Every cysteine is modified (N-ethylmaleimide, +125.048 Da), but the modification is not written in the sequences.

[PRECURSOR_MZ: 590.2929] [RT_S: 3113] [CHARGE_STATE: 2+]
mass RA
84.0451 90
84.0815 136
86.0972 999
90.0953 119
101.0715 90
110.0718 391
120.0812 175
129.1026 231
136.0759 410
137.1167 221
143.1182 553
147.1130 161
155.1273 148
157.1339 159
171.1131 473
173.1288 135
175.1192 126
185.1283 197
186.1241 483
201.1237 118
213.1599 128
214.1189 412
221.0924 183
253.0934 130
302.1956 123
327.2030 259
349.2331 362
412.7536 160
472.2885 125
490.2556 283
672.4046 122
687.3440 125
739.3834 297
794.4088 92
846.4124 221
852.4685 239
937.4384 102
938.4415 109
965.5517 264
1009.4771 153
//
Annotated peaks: 155.1273 [y1 +K[+8.0142]]; 846.4124 [y7]; 221.0924 [b2 +YG]; 938.4415 [b8]; 137.1167 [y1-18]; 84.0451 [imm. E-18]; 86.0972 [imm. L/I]; 101.0715 [imm. Q]; 136.0759 [imm. Y]
Interpretation: YGLSEM[+15.9949]IQSK[+8.0142] - outside chance, 35%

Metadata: The sample derives from Drosophila melanogaster. Conditions of this sample: strain: S2R+; material: cells; silac mix: Hakai knockdown (heavy) vs lacZ control knockdown (light), forward. The proteins were cleaved with trypsin. How were the spectra acquired? On Q Exactive Plus, using HCD.